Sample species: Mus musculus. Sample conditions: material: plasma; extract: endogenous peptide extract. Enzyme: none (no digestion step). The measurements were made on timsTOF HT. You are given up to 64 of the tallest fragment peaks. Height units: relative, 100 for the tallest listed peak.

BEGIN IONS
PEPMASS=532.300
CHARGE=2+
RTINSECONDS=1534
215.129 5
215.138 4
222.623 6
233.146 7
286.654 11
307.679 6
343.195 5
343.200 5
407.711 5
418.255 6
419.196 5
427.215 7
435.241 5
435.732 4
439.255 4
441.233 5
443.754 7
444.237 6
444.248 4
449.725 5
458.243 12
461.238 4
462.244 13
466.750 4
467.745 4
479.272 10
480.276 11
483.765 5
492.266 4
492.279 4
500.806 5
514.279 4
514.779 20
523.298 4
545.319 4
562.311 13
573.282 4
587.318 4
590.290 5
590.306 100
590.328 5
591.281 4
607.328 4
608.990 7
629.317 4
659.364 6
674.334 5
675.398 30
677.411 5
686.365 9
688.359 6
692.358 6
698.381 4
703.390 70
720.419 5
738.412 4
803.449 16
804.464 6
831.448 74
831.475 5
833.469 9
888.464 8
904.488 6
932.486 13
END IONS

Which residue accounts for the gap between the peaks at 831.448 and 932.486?
The residue mass of threonine (T) is 101.048, which matches the gap of 101.038.

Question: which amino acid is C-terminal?
Leucine or isoleucine (L/I).

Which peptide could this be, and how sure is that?
RGFTQLQTL
How sure: 90%
Lower-ranked matches: RGTFQLQTL (prob. 5%)
The peaks leave doubt about the order of one residue pair.

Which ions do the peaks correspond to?
233.146	y2 +TL
462.244	b4
590.306	b5 +Q
703.390	b6 +L
831.448	b7 +Q
932.486	b8 +T
466.750	b8²⁺
215.138	y2-H2O
343.200	y3-H2O
444.237	b4-H2O
222.623	b4-H2O²⁺
573.282	b5-NH3
286.654	b5-H2O²⁺
686.365	b6-NH3
343.195	b6-H2O²⁺
407.711	b7-NH3²⁺
458.243	b8-NH3²⁺
562.311	a5
803.449	a7
523.298	parent-H2O²⁺

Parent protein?
All-trans retinoic acid-induced differentiation factor (Atraid, Q6PGD0), residues 108 to 116.